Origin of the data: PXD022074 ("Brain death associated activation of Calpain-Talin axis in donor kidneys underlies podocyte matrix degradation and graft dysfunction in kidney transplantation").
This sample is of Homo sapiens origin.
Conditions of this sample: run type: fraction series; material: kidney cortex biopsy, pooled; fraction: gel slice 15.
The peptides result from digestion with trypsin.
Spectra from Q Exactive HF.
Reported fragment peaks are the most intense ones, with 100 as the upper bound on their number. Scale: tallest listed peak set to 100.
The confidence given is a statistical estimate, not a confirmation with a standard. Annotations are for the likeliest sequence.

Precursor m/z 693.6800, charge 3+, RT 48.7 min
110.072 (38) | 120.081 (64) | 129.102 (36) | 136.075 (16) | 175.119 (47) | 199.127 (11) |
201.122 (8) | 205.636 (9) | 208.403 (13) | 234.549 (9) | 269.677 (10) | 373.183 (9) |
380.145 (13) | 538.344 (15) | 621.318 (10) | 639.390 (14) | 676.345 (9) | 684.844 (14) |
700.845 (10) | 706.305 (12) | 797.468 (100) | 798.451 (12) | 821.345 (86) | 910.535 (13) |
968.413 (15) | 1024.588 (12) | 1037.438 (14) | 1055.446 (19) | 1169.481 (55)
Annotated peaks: y1 (175.119), y4 (538.344), y4²⁺ (269.677), y5 (639.390), y7 (797.468), y8 (910.535), y9 (1024.588), b6 (706.305), b7 (821.345), b8 (968.413), b9 (1055.446), b10 (1169.481), b9-H2O (1037.438), immonium H (110.072), immonium F (120.081), immonium Y (136.075)
ID: [+42.0106]-AGSRYEDFSNLGTTHLLR [0.80] or other [0.20]
Precursor neutral mass: 2078.018 Da